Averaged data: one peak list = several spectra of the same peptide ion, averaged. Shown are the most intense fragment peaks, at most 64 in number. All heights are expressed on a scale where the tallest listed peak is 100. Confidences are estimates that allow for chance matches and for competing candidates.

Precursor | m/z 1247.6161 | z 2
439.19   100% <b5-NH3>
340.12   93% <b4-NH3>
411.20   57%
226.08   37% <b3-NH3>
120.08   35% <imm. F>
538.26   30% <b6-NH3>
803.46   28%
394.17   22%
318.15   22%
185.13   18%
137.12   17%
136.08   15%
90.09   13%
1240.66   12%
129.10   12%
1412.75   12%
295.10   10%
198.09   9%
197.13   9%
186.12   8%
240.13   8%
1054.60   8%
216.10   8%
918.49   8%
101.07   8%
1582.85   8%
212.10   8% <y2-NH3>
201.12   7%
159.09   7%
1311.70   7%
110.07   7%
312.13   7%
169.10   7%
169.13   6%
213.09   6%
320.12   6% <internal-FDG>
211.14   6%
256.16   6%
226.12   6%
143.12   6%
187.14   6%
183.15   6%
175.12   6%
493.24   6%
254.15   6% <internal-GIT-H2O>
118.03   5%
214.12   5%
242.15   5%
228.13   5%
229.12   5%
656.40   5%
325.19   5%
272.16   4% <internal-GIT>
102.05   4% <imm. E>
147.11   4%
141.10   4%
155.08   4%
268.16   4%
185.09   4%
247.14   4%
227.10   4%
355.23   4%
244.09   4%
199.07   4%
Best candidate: GNANVVFFDGITAGEK(-17.03)DFSTLVAR(-17.03) [low]

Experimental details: The sample is from Escherichia coli. Fragmentation method: HCD.